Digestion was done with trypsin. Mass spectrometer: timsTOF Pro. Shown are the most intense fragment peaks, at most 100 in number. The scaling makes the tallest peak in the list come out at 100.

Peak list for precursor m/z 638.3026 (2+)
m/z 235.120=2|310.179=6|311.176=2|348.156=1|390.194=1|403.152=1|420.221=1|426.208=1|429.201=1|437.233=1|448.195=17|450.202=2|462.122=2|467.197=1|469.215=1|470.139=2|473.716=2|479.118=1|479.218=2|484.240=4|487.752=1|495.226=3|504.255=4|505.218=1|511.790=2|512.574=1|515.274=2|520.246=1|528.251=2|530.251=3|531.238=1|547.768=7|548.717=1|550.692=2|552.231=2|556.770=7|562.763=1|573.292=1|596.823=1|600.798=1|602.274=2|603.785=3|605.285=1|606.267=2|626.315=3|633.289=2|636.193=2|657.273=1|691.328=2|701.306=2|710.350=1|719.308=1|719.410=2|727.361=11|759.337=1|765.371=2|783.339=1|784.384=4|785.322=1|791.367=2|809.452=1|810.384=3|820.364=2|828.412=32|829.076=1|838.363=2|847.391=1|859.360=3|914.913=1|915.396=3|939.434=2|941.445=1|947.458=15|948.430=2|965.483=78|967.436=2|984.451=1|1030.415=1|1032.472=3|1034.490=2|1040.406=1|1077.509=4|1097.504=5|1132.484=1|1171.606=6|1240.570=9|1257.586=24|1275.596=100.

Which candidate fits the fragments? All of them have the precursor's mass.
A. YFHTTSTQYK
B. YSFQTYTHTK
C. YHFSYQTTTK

A (YFHTTSTQYK).

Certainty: 99%
Assignments:
310.179: y2
420.221: y3-H2O
448.195: b3
531.238: b4-H2O
547.768: y9-H2O++
556.770: y9++
626.315: y5
719.308: b6-H2O
727.361: y6
810.384: y7-H2O
820.364: b7-H2O
828.412: y7
838.363: b7
947.458: y8-H2O
948.430: b8-H2O
965.483: y8
1275.596: precursor